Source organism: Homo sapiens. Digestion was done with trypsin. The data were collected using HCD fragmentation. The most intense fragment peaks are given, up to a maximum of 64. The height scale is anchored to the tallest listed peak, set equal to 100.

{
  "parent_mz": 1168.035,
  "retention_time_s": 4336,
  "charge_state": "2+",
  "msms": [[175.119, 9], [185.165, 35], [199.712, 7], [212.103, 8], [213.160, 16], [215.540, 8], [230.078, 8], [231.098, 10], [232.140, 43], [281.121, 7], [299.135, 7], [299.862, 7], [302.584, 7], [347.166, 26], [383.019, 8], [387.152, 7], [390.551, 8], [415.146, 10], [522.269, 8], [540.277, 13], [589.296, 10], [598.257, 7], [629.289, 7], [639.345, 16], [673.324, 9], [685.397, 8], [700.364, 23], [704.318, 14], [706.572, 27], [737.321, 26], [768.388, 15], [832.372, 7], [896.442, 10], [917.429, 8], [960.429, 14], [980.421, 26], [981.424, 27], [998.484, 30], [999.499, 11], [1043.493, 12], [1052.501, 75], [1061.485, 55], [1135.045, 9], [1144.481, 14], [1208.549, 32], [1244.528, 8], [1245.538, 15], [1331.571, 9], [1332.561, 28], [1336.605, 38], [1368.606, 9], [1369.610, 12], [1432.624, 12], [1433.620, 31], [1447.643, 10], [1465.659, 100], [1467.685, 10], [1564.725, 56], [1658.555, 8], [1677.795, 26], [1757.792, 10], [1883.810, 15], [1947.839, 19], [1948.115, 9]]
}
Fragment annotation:
y1	175.119
y2	232.140
y3	347.166
y5	589.296
y6	704.318
y7	832.372
y8	960.429
y9	1061.485
y10	1208.549
y11	1336.605
y12	1465.659
y13	1564.725
y14	1677.795
y19²⁺	1052.501
b2	231.098
b10	998.484
y12-H2O	1447.643
int LV-CO	185.165
int PGG	212.103
int LV	213.160
int PGGS	299.135
int PGGSQL	540.277
Putative IDs:
#1 TEPGGSQLVEQFTQQDLEDGR as its M+1 isotope (0.80)
#2 TEPGGSQ[+0.9840]LVEQFTQQDLEDGR (0.10)
Deamidation and a 13C precursor both add about 1 Da.
Taxon: Homo sapiens